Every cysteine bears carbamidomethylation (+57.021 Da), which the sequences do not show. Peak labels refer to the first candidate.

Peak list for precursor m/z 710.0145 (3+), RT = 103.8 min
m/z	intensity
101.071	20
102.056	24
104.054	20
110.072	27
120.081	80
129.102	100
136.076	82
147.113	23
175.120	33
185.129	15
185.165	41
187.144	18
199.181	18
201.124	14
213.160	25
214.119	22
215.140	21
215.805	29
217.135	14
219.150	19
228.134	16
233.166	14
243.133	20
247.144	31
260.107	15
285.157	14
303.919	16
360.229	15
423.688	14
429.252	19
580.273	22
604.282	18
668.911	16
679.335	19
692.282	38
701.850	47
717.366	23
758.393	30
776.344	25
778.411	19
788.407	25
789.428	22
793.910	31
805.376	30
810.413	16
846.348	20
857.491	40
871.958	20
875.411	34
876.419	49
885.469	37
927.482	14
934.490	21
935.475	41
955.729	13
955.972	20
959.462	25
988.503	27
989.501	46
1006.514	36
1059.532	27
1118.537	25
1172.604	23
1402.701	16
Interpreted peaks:
  136.076 imm. Y
  120.081 imm. F
  989.501 y8-NH3
  935.475 y7
  1006.514 y8
  175.120 y1
  110.072 imm. H
  988.503 y8-H2O
  959.462 b8
  788.407 y6
  102.056 imm. E
  717.366 y5
  104.054 imm. M
  604.282 y4
  423.688 b7 2+
  217.135 a2
Putative peptide: MIHGYPM[+15.9949]IYAFALNWER
Confidence in the match: 0.80
Next best: M[+15.9949]IHGYPMIYAFALNWER 0.10
The peaks do not settle the modification site.
Taxon: Mus musculus | Neutral mass: 2127.022 Da
Likely co-fragmented peptide: YQKPVVAAIQGVALGGGLELALGCHYR [z=4] - y6 805.376, b8 857.491, y7 876.419, y9 1118.537, y13 1402.701

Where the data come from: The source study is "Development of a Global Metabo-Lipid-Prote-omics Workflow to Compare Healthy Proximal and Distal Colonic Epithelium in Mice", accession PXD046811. The sample material stems from Mus musculus. Sample details: genotype: wild type; health: healthy. The digesting enzyme was trypsin. The fragmentation method was HCD, and the measurements were made on Q Exactive HF-X.